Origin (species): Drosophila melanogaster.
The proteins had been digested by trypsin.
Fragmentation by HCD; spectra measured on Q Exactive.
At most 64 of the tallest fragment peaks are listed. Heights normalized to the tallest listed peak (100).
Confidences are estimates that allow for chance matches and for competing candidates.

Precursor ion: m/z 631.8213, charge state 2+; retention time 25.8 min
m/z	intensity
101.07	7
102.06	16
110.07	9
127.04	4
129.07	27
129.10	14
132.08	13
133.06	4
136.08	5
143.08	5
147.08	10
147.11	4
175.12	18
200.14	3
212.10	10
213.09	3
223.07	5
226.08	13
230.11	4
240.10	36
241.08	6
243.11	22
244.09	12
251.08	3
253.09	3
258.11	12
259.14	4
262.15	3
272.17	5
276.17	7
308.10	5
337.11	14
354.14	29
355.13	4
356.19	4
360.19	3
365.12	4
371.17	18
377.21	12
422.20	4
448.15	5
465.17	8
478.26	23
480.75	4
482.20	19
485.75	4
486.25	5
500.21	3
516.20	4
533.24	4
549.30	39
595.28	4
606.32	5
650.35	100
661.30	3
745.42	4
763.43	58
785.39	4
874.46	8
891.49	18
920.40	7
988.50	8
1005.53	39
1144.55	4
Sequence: EQNQLTATTTR
Conf.: near certain, 99%
Theoretical neutral mass: 1261.6262 Da; Mass error: +1.4 ppm; Intensity explained: 69%; Bond coverage: 9 of 10; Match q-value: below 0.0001; Organism: Drosophila melanogaster; Observed mass: 1261.628 Da; Order not shown by the fragments: E1-Q2
Peak annotations: [(650.35, "y6"), (763.43, "y7"), (1005.53, "y9"), (549.30, "y5"), (240.10, "b2-18"), (354.14, "b3-18"), (478.26, "y4"), (243.11, "internal QN"), (482.20, "b4-18"), (891.49, "y8"), (371.17, "internal QNQ"), (175.12, "y1"), (102.06, "a1"), (258.11, "b2"), (377.21, "y3"), (988.50, "y9-17"), (874.46, "y8-17"), (101.07, "imm(Q)"), (276.17, "y2"), (241.08, "b2-17"), (356.19, "internal NQL"), (355.13, "b3-17"), (595.28, "b5-18"), (745.42, "y7-18"), (230.11, "a2"), (259.14, "y2-17"), (360.19, "y3-17"), (500.21, "b4")]